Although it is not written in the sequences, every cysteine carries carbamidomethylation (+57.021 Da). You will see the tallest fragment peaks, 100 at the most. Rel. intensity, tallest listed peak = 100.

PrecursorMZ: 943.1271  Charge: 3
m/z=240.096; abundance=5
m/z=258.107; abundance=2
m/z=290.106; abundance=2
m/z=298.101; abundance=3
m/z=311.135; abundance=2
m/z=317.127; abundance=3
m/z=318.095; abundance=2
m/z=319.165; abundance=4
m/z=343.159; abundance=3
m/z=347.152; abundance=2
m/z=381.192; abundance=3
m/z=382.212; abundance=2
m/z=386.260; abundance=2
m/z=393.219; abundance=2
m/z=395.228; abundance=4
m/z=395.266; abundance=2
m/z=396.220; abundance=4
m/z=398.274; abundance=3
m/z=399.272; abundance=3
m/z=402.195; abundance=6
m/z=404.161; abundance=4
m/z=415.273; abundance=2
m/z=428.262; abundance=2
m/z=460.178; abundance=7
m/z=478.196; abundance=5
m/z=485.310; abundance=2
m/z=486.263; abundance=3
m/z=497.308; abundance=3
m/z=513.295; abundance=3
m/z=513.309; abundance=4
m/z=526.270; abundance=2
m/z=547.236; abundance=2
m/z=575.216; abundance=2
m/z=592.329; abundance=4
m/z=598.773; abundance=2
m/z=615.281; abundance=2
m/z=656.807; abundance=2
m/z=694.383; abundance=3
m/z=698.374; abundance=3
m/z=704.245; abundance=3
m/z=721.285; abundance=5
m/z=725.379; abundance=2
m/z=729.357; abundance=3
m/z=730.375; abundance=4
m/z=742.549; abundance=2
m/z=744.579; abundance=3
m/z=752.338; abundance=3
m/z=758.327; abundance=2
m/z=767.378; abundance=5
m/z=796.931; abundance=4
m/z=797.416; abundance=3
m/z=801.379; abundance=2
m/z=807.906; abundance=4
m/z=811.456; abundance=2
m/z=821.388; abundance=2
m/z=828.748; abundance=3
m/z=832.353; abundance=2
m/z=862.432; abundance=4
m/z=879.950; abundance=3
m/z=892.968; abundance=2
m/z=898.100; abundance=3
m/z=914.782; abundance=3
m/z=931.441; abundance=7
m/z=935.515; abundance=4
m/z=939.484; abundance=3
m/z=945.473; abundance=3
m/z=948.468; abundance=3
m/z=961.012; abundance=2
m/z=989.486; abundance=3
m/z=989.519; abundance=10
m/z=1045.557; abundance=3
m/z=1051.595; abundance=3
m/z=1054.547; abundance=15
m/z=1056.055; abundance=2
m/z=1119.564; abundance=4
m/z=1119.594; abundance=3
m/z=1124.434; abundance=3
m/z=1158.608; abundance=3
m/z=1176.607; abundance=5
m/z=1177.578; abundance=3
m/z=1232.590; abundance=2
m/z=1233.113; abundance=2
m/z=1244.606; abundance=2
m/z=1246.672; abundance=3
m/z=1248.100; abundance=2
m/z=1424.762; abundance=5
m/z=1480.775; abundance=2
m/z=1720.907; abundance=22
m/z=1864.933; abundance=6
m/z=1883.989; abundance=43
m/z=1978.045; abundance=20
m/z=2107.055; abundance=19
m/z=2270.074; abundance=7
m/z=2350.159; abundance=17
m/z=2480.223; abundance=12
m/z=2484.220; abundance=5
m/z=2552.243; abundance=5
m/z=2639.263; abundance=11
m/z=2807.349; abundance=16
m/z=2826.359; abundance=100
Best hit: STSAMNEEGSLGAIVDLQAGRPFDFSK (90%)
PTMs: none
Elemental formula: C121H191N33O43S
Monoisotopic mass: 2826.3494 Da
Share of listed intensity explained: 25%
Backbone bonds with an ion: 9 of 26
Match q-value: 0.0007
Observed mass: 2826.359 Da
Order taken from the database: S1-T2, N6-E7, S10-L11, G12-A13, I14-K27
Annotation: {"y16": 1720.907, "y19": 1978.045, "y20": 2107.055, "y22": 2350.159, "y25": 2639.263, "y19 2+": 989.519, "b5-H2O": 460.178, "y24": 2552.243, "b5": 478.196, "b7": 721.285, "internal SAMN": 404.161, "y14 2+": 796.931, "b7-NH3": 704.245, "internal AMN": 317.127, "b6-NH3": 575.216, "y18 2+": 961.012, "b4": 347.152, "b3-H2O": 258.107, "y23-NH3 2+": 1232.590}

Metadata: The material is from Caulobacter vibrioides NA1000. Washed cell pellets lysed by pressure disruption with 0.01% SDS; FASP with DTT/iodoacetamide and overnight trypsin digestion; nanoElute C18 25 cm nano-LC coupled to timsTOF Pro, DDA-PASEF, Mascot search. The sample: strain: NA1000; material: whole cells. Proteins were cut into peptides with trypsin. The spectra were recorded on timsTOF Pro.